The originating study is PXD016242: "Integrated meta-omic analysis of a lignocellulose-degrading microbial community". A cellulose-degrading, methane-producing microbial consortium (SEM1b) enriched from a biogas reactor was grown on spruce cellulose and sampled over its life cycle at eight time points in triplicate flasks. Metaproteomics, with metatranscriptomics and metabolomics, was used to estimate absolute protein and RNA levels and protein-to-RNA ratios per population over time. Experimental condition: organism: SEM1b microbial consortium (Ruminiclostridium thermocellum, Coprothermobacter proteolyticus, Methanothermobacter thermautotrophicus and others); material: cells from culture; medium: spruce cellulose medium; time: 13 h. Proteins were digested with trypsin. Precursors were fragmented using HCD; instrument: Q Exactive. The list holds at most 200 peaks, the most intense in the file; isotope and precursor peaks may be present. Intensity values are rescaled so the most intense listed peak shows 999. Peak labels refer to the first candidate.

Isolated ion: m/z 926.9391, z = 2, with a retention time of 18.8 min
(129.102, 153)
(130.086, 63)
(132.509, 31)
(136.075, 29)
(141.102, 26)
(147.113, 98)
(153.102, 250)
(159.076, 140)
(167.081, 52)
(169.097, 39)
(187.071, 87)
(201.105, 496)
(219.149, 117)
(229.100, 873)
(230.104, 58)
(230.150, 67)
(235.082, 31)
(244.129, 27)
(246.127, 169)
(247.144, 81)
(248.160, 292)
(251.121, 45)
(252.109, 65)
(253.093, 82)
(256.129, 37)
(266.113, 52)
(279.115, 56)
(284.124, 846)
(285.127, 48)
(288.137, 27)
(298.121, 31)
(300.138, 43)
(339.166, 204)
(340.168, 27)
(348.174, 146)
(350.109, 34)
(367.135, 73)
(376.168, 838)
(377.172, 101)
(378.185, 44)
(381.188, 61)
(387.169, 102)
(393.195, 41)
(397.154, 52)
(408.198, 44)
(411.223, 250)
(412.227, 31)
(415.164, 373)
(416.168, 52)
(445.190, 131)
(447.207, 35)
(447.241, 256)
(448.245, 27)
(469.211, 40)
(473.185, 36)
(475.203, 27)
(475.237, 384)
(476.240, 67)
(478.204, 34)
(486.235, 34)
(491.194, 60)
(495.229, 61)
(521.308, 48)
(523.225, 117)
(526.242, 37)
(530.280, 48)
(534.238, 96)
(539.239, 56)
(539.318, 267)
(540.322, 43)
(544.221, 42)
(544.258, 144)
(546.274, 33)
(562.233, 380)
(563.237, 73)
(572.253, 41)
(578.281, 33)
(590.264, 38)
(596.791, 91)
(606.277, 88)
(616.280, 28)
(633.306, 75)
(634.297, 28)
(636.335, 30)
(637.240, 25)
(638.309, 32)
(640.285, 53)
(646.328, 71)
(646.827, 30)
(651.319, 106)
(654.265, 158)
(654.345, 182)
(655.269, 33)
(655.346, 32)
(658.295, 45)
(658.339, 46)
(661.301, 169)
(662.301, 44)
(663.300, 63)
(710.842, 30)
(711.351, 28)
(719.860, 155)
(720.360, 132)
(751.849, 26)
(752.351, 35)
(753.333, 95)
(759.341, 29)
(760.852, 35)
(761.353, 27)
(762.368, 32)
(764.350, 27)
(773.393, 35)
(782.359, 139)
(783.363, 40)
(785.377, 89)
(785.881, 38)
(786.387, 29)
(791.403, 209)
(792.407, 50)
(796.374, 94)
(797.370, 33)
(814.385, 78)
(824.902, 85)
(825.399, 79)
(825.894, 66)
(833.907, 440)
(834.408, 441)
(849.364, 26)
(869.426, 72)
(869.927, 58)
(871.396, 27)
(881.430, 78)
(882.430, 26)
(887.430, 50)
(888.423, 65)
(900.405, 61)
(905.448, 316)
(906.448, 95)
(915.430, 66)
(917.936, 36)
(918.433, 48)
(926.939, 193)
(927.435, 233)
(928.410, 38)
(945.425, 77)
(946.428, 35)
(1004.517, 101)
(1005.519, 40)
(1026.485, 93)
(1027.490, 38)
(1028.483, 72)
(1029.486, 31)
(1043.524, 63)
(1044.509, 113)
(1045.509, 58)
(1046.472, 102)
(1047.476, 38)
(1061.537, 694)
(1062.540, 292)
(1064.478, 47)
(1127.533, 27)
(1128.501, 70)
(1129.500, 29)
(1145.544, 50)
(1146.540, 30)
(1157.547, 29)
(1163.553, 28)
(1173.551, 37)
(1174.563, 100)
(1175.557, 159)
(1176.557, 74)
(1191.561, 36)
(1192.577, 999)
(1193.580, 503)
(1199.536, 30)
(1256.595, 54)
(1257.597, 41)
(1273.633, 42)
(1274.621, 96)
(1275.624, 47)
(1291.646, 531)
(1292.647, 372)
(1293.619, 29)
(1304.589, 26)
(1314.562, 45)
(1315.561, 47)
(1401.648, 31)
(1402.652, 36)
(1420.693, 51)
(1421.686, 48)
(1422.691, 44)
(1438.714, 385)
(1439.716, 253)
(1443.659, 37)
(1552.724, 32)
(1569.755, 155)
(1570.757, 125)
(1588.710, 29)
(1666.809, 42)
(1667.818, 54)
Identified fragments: 147.113 is y1, 248.160 is y2, 411.223 is y3, 539.318 is y4, 654.345 is y5, 791.403 is y6, 905.448 is y7, 1004.517 is y8, 1061.537 is y9, 1192.577 is y10, 596.791 is y10^2+, 1291.646 is y11, 646.328 is y11^2+, 1438.714 is y12, 719.860 is y12^2+, 1569.755 is y13, 785.377 is y13^2+, 1666.809 is y14, 833.907 is y14^2+, 869.426 is y15^2+, 187.071 is b2, 284.124 is b3, 415.164 is b4, 562.233 is b5, 661.301 is b6, 849.364 is b8, 1199.536 is b11, 1314.562 is b12, 129.102 is y1-18, 130.086 is y1-17, 230.150 is y2-18, 521.308 is y4-18, 636.335 is y5-18, 773.393 is y6-18, 887.430 is y7-18, 888.423 is y7-17, 1043.524 is y9-18, 1044.509 is y9-17, 1174.563 is y10-18, 1175.557 is y10-17, 1273.633 is y11-18, 1274.621 is y11-17, 1420.693 is y12-18, 1552.724 is y13-17, 824.902 is y14-18^2+, 266.113 is b3-18, 397.154 is b4-18, 544.221 is b5-18, 159.076 is a2, 256.129 is a3, 387.169 is a4, 534.238 is a5, 633.306 is a6, 917.936 is parent-18^2+, 918.433 is parent-17^2+, 926.939 is parent^2+, 141.102 is AP-28 internal, 169.097 is AP internal, 201.105 is PM-28 internal, 219.149 is FV-28 internal, 229.100 is PM internal, 244.129 is DK internal, 247.144 is FV internal, 251.121 is MF-28 internal, 252.109 is NH internal, 253.093 is HD internal, 279.115 is MF internal, 288.137 is VMG internal, 300.138 is APM internal, 367.135 is NHD internal, 376.168 is PMF internal, 378.185 is MFV internal, 381.188 is HDK internal, 408.198 is GVNH internal, 447.207 is APMF internal, 475.237 is PMFV internal, 495.229 is NHDK internal, 606.277 is PMFVM internal, 663.300 is PMFVMG internal, 136.075 is imm. Y, 230.104 is PM internal isotope, 285.127 is b3 isotope, 377.172 is PMF internal isotope, 412.227 is y3 isotope, 416.168 is b4 isotope, 476.240 is PMFV internal isotope, 540.322 is y4 isotope, 563.237 is b5 isotope, 646.827 is y11^2+ isotope, 655.346 is y5 isotope, 662.301 is b6 isotope, 720.360 is y12^2+ isotope, 785.881 is y13^2+ isotope, 786.387 is y13^2+ 2nd isotope, 792.407 is y6 isotope, 825.399 is y14-18^2+ isotope, 825.894 is y14-18^2+ 2nd isotope, 834.408 is y14^2+ isotope, 869.927 is y15^2+ isotope, 906.448 is y7 isotope, 927.435 is parent^2+ isotope, 1005.519 is y8 isotope, 1045.509 is y9-17 isotope, 1062.540 is y9 isotope, 1176.557 is y10-17 isotope, 1193.580 is y10 isotope, 1275.624 is y11-17 isotope, 1292.647 is y11 isotope, 1315.561 is b12 isotope, 1421.686 is y12-18 isotope, 1422.691 is y12-18 2nd isotope, 1439.716 is y12 isotope, 1570.757 is y13 isotope, 1667.818 is y14 isotope
Candidates, best first:
1. DAPMFVMGVNHDKYTK | 99%
Modified residues: none
Formula: C82H125N21O24S2
Mass error: -0.6 ppm
Intensity explained: 77%
Neutral mass: 1851.864 Da
Residues the ladder does not order: none